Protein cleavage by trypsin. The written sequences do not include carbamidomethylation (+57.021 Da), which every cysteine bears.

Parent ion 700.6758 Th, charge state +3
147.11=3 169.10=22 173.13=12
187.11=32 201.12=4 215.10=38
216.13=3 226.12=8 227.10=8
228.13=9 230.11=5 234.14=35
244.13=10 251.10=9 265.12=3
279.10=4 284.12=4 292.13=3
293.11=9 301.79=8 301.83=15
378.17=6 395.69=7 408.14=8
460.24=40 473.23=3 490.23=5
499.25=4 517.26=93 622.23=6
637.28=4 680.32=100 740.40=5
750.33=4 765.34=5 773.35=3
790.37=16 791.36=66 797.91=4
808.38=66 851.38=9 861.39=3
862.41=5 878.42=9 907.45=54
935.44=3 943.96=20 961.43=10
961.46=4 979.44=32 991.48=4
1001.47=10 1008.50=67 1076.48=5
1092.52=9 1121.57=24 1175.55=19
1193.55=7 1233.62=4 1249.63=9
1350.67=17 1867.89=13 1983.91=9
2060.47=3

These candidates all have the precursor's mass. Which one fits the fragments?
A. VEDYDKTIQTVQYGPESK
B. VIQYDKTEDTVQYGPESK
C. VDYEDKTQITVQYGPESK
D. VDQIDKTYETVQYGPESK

The answer is C. The counts of b and y ions that match are 15 for A, 10 for B, 20 for C and 11 for D.

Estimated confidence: 99%
Ion assignments: 147.11 y1+ | 173.13 TV-CO internal | 187.11 a2+ | 201.12 TV internal | 215.10 b2+ | 216.13 y2-H2O+ | 227.10 PE internal | 228.13 VQ internal | 230.11 TQ internal | 234.14 y2+ | 244.13 DK internal | 251.10 DY-CO internal | 265.12 YE-CO internal | 279.10 DY internal | 284.12 GPE internal | 292.13 QY internal | 293.11 YE internal | 378.17 b3+ | 395.69 y7-H2O++ | 408.14 DYE internal | 460.24 y4+ | 490.23 b8++ | 499.25 y5-H2O+ | 517.26 y5+ | 622.23 b5+ | 680.32 y6+ | 750.33 b6+ | 790.37 y7-H2O+ | 791.36 y7-NH3+ | 808.38 y7+ | 851.38 b7+ | 907.45 y8+ | 961.43 b8-H2O+ | 979.44 b8+ | 991.48 y9-NH3+ | 1008.50 y9+ | 1092.52 b9+ | 1121.57 y10+ | 1175.55 b10-H2O+ | 1193.55 b10+ | 1249.63 y11+ | 1350.67 y12+ | 1867.89 y16-H2O+ | 1983.91 y17-NH3+